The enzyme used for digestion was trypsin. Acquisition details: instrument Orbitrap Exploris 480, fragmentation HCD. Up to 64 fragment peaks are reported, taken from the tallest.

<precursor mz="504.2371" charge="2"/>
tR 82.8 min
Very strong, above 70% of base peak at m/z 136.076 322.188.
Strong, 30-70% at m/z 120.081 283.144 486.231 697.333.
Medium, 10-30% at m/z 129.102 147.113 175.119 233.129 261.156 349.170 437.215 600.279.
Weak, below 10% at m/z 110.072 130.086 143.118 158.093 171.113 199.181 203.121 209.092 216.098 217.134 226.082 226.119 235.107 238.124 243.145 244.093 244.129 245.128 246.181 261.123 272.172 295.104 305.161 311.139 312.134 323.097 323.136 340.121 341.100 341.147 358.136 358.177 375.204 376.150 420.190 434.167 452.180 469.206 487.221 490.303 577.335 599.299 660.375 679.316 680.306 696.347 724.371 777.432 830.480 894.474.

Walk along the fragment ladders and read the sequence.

The 2+ precursor ion, m/z 504.2371, has neutral mass 1006.460 Da.

Here is the y series, read from the C-terminus and starting from water plus a proton (19.018):
y1 175.119: +156.101 = R
y2 322.188: +147.069 = F
y3 437.215: +115.027 = tentatively D
y4 600.279: +163.064 = Y
y5 697.333: +97.054 = P
MH+ minus the last y ion: 310.13 = a gap that could be F + Y

These singly charged ions give only part of the sequence: [310.13 Da]PY[115.027 Da]FR.

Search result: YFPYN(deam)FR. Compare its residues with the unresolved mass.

310.13: YF, 310.132 by calculation
115.027: N(deam), 115.027 by calculation
The peptide's calculated mass is 1006.455 Da.

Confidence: very high, 99%
Fragment matches: [(175.119, "y1"), (322.188, "y2"), (437.215, "y3"), (600.279, "y4"), (697.333, "y5"), (349.170, "y5 2+"), (311.139, "b2"), (158.093, "y1-NH3"), (305.161, "y2-NH3"), (420.190, "y3-NH3"), (680.306, "y5-NH3"), (283.144, "a2"), (217.134, "internal FP-CO"), (233.129, "internal PY-CO"), (245.128, "internal FP"), (261.123, "internal PY"), (376.150, "internal PYN(deam)"), (120.081, "immonium F"), (136.076, "immonium Y")]